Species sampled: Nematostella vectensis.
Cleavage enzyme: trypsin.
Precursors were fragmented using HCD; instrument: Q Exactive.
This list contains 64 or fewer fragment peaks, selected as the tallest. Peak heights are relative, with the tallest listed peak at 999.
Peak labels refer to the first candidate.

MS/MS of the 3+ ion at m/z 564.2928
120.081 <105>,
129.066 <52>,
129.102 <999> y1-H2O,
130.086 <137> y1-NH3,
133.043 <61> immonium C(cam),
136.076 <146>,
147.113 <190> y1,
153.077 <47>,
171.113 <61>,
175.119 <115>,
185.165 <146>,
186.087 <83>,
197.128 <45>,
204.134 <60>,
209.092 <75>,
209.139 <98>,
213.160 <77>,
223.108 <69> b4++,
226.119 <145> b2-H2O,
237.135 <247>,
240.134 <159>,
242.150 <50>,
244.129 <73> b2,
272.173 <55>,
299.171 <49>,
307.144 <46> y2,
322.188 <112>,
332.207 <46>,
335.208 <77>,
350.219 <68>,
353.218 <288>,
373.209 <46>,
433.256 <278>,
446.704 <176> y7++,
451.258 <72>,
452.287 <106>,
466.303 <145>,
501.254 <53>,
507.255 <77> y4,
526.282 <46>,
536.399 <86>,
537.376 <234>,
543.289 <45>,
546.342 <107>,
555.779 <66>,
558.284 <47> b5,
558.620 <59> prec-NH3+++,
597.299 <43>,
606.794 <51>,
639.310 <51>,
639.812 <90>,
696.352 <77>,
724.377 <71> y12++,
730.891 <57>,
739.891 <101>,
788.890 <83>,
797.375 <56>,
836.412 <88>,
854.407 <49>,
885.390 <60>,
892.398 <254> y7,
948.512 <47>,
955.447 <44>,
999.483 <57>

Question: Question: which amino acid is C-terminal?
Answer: That is lysine (K).

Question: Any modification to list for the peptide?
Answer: Yes. The peptide carries the following: carbamidomethylation on C9 and carbamidomethylation on C13.

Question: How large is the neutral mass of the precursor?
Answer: 1689.857 Da, found by subtracting 1.00728 from the m/z and multiplying the difference by 3.

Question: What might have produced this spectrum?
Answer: DKNSIKIPC[Carbamidomethyl]QSLC[Carbamidomethyl]K - very high, 99%

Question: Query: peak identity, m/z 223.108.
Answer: That's b4++ at m/z 223.108, in other words the first 4 residues (DKNS), charge 2+.

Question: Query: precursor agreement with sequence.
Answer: +1.4 ppm, based on a calculated m/z of 564.2920.